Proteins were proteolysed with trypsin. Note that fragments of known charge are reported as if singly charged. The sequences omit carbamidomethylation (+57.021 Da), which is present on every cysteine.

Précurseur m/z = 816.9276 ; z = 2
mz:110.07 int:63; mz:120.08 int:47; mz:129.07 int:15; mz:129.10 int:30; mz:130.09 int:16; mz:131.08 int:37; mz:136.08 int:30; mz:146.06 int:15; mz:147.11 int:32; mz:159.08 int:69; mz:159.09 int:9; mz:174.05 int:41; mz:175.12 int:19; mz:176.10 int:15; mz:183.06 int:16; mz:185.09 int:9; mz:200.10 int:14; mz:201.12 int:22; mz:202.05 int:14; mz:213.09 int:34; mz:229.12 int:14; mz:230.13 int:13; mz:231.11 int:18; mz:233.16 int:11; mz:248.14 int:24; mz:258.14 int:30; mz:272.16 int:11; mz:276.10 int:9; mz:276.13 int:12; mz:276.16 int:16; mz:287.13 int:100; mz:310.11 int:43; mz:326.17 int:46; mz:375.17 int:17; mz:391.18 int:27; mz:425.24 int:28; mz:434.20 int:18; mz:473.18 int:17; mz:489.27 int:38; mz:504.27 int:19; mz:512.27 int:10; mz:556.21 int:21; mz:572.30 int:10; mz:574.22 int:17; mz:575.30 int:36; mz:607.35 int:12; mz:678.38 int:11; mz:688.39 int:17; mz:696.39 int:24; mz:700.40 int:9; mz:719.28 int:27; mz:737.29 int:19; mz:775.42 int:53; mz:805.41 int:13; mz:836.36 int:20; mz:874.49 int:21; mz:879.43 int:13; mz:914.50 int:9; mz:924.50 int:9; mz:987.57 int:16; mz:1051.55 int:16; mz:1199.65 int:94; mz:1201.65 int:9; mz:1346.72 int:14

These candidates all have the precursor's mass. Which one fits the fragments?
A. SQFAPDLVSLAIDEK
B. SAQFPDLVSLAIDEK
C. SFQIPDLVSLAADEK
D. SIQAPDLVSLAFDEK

Answer: B, SAQFPDLVSLAIDEK. Matched b and y ions: 11 for A, 13 for B, 3 for C and 4 for D.

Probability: 99%
Marked peaks:
y1	147.11
y3	391.18
y4	504.27
y5	575.30
y6	688.39
y7	775.42
y8	874.49
y9	987.57
y11	1199.65
y12	1346.72
b2	159.08
b3	287.13
b4	434.20
y1-H2O	129.10
y1-NH3	130.09
y2-H2O	258.14
a2	131.08
internal PD-CO	185.09
internal AQ	200.10
internal SL	201.12
internal PD	213.09
internal DL	229.12
internal QF-CO	248.14
internal SLA	272.16
internal QF	276.13
internal PDL	326.17
internal PDLV	425.24
internal PDLVS	512.27
Imm-F	120.08